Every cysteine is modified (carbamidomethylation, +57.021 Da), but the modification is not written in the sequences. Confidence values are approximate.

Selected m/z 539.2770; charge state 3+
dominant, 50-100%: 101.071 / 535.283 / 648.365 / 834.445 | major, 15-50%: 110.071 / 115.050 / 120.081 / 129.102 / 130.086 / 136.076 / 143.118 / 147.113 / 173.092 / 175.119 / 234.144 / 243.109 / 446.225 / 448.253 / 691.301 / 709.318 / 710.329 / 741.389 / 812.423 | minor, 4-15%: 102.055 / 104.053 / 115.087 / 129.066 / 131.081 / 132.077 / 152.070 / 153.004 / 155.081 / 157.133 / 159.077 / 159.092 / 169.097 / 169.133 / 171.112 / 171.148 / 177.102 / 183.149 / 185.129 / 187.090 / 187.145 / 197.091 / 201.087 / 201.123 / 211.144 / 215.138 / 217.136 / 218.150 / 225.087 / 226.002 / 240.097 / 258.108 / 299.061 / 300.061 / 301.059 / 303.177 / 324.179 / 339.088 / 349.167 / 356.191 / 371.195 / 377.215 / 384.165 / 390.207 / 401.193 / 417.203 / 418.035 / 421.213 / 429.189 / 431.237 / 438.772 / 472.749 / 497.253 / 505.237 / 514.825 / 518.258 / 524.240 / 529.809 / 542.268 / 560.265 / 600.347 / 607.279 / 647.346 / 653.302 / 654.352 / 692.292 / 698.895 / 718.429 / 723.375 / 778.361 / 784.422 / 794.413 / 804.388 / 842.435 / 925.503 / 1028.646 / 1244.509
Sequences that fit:
1) RPITADSALMNPN[+0.9840]SK (prob. 98%)
Modified residues: deamidation on N13; Error: +3.5 ppm; Bond coverage: 9 of 14; Protein: Clathrin heavy chain (AXG93_2402s1260, A0A176VTJ1); Protein positions: 64-78; Residues the ladder does not order: R1-D6
Labelled peaks:
104.05 → immonium M
129.10 → y1-H2O
130.09 → y1-NH3
147.11 → y1
175.12 → b3-H2O++
234.14 → y2
349.17 → y3
371.20 → b7++
429.19 → y4-NH3
446.23 → y4
560.27 → y5
654.35 → b6
691.30 → y6
723.38 → b7-H2O
741.39 → b7
784.42 → a8
794.41 → b8-H2O
804.39 → y7
812.42 → b8
925.50 → b9

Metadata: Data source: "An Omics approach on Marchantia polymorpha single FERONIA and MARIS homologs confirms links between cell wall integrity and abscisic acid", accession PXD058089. Taxon: Marchantia polymorpha. Experimental condition: run type: fraction series; material: thallus with rhizoids; pooled conditions: Tak-1, Tak-2, Mpfer-1, Mpmri-1; extract: strong cation exchange fractionation; fraction: SCX fraction 8. Enzymatic digestion was performed using trypsin. How were the spectra acquired? On Q Exactive Plus, using HCD.